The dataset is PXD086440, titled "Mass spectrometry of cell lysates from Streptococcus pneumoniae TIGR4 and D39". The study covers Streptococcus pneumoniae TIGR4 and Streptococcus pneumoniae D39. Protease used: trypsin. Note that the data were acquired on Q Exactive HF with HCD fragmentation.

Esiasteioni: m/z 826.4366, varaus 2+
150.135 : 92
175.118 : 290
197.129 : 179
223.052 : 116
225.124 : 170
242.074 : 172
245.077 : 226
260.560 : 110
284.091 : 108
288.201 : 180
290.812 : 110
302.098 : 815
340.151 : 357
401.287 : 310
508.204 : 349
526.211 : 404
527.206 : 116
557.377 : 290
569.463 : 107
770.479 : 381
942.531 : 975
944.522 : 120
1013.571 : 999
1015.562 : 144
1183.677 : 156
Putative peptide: (pyro)-QLDEGLAGDNVGVLLR
Reliability: 99%
Formula: C71H118N20O25; Cleavages seen: 11 of 15; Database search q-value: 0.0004; Source protein: Elongation factor Tu (tuf, Q04N79); Measured neutral mass: 1650.859 Da; Residues whose order the peaks leave open: Q1-L2, G8-D9, N10-V11, G12-V13
Explained peaks:
150.135 : 92 = ?
175.118 : 290 = y1
197.129 : 179 = a2
223.052 : 116 = ?
225.124 : 170 = b2
242.074 : 172 = ?
245.077 : 226 = internal DE
260.560 : 110 = ?
284.091 : 108 = ?
288.201 : 180 = y2
290.812 : 110 = ?
302.098 : 815 = internal DEG
340.151 : 357 = b3
401.287 : 310 = y3
508.204 : 349 = b5-H2O
526.211 : 404 = b5
527.206 : 116 = ?
557.377 : 290 = y5
569.463 : 107 = ?
770.479 : 381 = y7
942.531 : 975 = y9
944.522 : 120 = ?
1013.571 : 999 = y10
1015.562 : 144 = ?
1183.677 : 156 = y12